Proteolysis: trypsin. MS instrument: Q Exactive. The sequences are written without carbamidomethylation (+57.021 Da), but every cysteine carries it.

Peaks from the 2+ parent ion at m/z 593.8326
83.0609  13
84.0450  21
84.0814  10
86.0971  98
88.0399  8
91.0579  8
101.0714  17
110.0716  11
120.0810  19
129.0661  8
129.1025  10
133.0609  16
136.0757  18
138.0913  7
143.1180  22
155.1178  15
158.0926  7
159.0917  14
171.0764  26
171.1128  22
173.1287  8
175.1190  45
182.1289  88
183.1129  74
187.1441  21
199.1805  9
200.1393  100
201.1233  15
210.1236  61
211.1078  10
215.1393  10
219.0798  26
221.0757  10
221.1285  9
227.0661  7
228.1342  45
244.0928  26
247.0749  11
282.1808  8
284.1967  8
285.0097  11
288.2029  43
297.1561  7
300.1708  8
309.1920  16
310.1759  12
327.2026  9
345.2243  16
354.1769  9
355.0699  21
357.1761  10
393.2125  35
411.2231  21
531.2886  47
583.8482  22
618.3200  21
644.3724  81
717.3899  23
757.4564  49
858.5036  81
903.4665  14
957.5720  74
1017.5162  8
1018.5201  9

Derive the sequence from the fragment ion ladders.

Precursor record: m/z 593.8326 | charge 2+ | neutral mass 1185.651 Da.

y series, read from the C-terminus, beginning at water plus a proton (19.018):
y1 175.1190: +156.1012 = R
y2 288.2029: +113.0839 = L/I
y3 345.2243: +57.0214 = G
y ion 531.2886: +186.0643 = a mass that would fit W, or A + D, or E + G
y ion 618.3200: +87.0314 = S
y ion 717.3899: +99.0699 = V
y ion 903.4665: +186.0766 = W
Between the last y ion and the whole peptide (MH+): 283.19 = an unread stretch

From a start of one proton (1.007), the b ions read from the N-terminal end:
b2 171.1128: +170.1055 = a mass that would fit A + V, or G + L/I
b3 284.1967: +113.0839 = L/I

What the steps support is <170.1055>LWVS<186.0643>GLR; they leave the rest open. Mass does not tell L from I, so L stands for either.

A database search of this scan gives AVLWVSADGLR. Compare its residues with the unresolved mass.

170.1055 = AV (calculated 170.106)
186.0643 = AD (calculated 186.064)
The peptide's calculated mass is 1185.651 Da.

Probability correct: 0.99
Annotation: 86.0971 (imm. L/I) | 88.0399 (imm. D) | 143.1180 (a2) | 158.0926 (y1-NH3) | 159.0917 (imm. W) | 171.1128 (b2) | 175.1190 (y1) | 244.0928 (int. ADG) | 284.1967 (b3) | 288.2029 (y2) | 345.2243 (y3) | 357.1761 (int. ADGL) | 531.2886 (y5) | 618.3200 (y6) | 717.3899 (y7) | 903.4665 (y8)
Apparently also in the isolation window: QVVTLLNELR, 2+, precursor 592.85. Ions: 228.1342 (b2) | 327.2026 (b3) | 644.3724 (y5) | 757.4564 (y6) | 858.5036 (y7) | 957.5720 (y8)